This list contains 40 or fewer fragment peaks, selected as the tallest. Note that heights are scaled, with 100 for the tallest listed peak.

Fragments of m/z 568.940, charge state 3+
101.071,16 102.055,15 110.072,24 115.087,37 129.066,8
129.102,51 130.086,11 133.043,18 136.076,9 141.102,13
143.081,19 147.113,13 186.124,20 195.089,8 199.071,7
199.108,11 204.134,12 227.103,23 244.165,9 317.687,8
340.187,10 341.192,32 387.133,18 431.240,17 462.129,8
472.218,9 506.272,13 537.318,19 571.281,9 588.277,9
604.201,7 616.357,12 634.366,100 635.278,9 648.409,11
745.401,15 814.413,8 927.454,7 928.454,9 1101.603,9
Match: AAGN(+0.98)EC(+57.02)PELQPPVHGK
Probability correct: 90%
Also possible: none
Bonds covered: 7 of 15
Taxon: Homo sapiens
Neutral mass: 1703.798 Da
Order taken from the database: G3-C6, P7-Q10, P12-V13
Fragment assignments: [(101.07, "imm Q"), (102.06, "imm E"), (110.07, "imm H"), (115.09, "a2"), (129.07, "internal AG"), (129.10, "y1-18"), (130.09, "y1-17"), (133.04, "imm C(cam)"), (143.08, "b2"), (147.11, "y1"), (186.12, "y2-18"), (195.09, "internal HG"), (199.11, "internal PE-28"), (204.13, "y2"), (227.10, "internal PE"), (317.69, "y6(2+)"), (340.19, "internal PEL"), (341.19, "y3"), (387.13, "internal EC(+57.02)P"), (431.24, "internal PPVH"), (462.13, "internal GN(+0.98)EC(+57.02)"), (537.32, "y5"), (604.20, "b6"), (634.37, "y6"), (745.40, "y7-17"), (1101.60, "y10")]

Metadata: Sample: Homo sapiens. Conditions of this sample: material: cell culture supernatant; extract: secreted protein fraction; treatment: interleukin 1-beta; method: data-dependent LC-MS/MS, Q Exactive, label-free. For digestion, trypsin was used. The data were collected using HCD fragmentation.